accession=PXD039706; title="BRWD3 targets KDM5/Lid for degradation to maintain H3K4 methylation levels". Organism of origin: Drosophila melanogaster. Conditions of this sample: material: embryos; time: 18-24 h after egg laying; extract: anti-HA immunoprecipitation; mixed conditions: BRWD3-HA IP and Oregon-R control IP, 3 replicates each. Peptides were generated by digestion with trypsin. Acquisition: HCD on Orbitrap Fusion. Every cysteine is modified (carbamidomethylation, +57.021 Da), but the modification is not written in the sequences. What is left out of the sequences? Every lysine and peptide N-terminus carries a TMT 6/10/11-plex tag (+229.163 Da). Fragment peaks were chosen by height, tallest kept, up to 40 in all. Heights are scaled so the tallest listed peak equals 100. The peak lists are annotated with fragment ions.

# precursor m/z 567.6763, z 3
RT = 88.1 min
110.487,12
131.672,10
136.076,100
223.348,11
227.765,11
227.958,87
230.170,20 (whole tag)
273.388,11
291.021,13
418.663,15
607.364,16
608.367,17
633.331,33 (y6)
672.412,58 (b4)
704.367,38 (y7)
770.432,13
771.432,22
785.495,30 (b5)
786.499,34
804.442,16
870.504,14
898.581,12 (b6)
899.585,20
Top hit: LTVELLVASSQVGR (prob. 0.90)
Molecular formula: C72[13C]4H134N19[15N]O23
Error: +2.1 ppm
Matched intensity: 31%
Backbone bonds with an ion: 5 of 13
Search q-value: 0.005
Order taken from the database: L1-E4, S9-R14